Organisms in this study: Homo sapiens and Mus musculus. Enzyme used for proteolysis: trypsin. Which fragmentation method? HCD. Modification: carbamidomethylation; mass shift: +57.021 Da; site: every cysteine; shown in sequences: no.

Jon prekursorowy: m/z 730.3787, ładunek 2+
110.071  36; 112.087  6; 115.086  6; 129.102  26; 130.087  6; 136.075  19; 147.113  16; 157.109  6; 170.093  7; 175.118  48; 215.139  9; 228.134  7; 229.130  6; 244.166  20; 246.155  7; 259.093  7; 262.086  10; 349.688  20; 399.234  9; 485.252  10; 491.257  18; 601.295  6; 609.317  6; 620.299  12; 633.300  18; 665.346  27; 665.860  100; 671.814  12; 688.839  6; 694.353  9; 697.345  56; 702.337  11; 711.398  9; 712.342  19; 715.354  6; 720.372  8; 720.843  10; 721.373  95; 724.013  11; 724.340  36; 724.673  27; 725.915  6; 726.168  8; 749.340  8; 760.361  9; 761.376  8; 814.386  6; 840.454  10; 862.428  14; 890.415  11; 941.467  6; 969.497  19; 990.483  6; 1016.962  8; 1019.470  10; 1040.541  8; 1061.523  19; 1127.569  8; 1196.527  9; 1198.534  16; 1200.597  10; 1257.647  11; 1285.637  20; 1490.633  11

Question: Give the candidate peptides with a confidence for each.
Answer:
  ELRAQLEEASSAR: high

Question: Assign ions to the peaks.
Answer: 112.09: Imm-R-NH3, 157.11: y1-H2O, 175.12: y1, 215.14: a2, 229.13: y2-NH3, 246.16: y2, 259.09: internal-EE, 399.23: b3, 485.25: b8²⁺, 491.26: y5, 609.32: y11²⁺, 620.30: y6, 665.86: y12²⁺, 721.37: prec-H2O²⁺, 749.34: y7, 840.45: b7, 862.43: y8, 969.50: b8, 990.48: y9, 1040.54: b9, 1061.52: y10, 1127.57: b10, 1200.60: y11-NH3, 1257.65: a12, 1285.64: b12

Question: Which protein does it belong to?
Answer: Alpha-internexin (Ina, P46660, Mus musculus), residues 149 to 161.

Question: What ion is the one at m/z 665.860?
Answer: Assignment for m/z 665.860: y12²⁺, i.e. the last 12 residues (LRAQLEEASSAR), charge 2+.

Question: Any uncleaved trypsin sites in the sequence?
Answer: It contains 1, located after R3.

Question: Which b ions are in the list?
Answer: b3, b7, b8, b9, b10 and b12.